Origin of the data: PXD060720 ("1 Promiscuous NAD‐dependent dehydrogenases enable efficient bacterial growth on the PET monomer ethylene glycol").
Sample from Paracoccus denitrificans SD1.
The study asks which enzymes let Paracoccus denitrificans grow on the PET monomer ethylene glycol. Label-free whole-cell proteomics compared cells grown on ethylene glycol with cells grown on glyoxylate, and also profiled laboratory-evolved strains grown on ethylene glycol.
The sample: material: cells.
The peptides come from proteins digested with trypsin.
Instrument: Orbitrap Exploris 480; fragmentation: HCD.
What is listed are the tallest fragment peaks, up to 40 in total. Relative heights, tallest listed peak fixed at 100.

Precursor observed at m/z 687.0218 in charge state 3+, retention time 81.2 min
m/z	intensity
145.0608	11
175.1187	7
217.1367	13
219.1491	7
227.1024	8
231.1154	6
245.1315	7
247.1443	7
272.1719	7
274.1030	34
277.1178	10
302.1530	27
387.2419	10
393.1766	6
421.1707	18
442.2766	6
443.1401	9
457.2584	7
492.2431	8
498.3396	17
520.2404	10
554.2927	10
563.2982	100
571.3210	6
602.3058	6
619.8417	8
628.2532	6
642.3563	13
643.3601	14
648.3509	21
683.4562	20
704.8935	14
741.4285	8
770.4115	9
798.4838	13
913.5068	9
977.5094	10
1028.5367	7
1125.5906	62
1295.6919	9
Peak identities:
y1: 175.1187
y4: 498.3396
y6: 683.4562
y7: 798.4838
y8: 913.5068
y8²⁺: 457.2584
y9: 1028.5367
y10: 1125.5906
y10²⁺: 563.2982
y11²⁺: 619.8417
y12: 1295.6919
y12²⁺: 648.3509
y13²⁺: 704.8935
y14²⁺: 770.4115
b2: 145.0608
b3: 274.1030
b4: 421.1707
b5: 520.2404
y10-H2O²⁺: 554.2927
y18-H2O²⁺: 977.5094
a4: 393.1766
a5: 492.2431
int MI-CO: 217.1367
int FV-CO: 219.1491
int VM: 231.1154
int MI: 245.1315
int FV: 247.1443
int EF: 277.1178
int MIG: 302.1530
int PDDN[Deamidated]: 443.1401
int PDDN[Deamidated]GK: 628.2532
ID: SGEFVMIGLPDDN[Deamidated]GKPILR - 0.99
Modifications: deamidation on N13
Monoisotopic mass: 2058.0456 Da
Precursor error: -1.0 ppm
Matched intensity: 87%
Cleavages seen: 14 of 18
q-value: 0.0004
Order not fixed by the main ion series: S1-G2, G14-K15, P16-L18